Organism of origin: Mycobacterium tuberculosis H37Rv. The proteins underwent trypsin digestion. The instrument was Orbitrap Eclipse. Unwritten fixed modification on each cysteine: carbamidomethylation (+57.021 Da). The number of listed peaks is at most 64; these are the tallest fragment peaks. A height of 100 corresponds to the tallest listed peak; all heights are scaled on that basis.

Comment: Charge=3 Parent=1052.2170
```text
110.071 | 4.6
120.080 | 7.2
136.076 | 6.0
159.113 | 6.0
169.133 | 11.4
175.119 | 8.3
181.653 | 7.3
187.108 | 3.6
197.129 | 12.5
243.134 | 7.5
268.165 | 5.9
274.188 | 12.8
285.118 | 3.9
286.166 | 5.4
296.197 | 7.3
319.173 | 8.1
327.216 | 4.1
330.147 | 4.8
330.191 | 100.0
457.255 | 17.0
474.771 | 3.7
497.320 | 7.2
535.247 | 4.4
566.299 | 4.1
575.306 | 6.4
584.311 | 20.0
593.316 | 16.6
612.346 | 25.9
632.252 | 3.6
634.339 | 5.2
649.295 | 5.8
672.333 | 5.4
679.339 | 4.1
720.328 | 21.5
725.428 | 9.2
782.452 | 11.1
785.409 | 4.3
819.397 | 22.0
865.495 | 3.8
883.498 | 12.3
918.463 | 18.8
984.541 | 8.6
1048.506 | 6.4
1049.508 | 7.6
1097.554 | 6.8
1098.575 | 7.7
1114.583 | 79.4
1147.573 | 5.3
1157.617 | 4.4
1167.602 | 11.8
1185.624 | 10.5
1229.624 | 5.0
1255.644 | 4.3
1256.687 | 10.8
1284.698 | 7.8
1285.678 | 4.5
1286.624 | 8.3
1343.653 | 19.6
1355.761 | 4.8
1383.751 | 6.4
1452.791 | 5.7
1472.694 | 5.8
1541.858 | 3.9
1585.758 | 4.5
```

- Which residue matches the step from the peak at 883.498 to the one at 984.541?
  Here the gap is 101.043, a match for threonine (T) with its residue mass of 101.048.

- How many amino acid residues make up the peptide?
  32 amino acid residues.

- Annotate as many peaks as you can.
  m/z 175.119: y1
m/z 319.173: y3
m/z 535.247: y5
m/z 649.295: y6
m/z 720.328: y7
m/z 819.397: y8
m/z 918.463: y9
m/z 1114.583: y11
m/z 1229.624: y12
m/z 1286.624: y13
m/z 1343.653: y14
m/z 672.333: y14++
m/z 1472.694: y15
m/z 327.216: b3
m/z 497.320: b5
m/z 612.346: b6
m/z 725.428: b7
m/z 782.452: b8
m/z 883.498: b9
m/z 984.541: b10
m/z 1185.624: b12
m/z 593.316: b12++
m/z 1284.698: b13
m/z 1383.751: b14
m/z 1097.554: y11-NH3
m/z 865.495: b9-H2O
m/z 1167.602: b12-H2O
m/z 584.311: b12-H2O++
m/z 634.339: b13-NH3++
m/z 1452.791: b15-H2O
m/z 1256.687: a13
m/z 1355.761: a14
m/z 159.113: int(SV-CO)
m/z 169.133: int(PV-CO)
m/z 187.108: int(SV)
m/z 197.129: int(PV)
m/z 243.134: int(LE)
m/z 296.197: int(PVV)

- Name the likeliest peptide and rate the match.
  RAVGIDLGTTNSVVSVLEGGDPVVVANSEGSR, firm, 99%

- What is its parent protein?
  Chaperone protein DnaK (dnaK, P9WMJ9), residues 3 to 34.

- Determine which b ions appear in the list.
  b3, b5, b6, b7, b8, b9, b10, b12, b13 and b14.

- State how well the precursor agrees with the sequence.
  The computed m/z is 1052.2161; the error is therefore +0.8 ppm.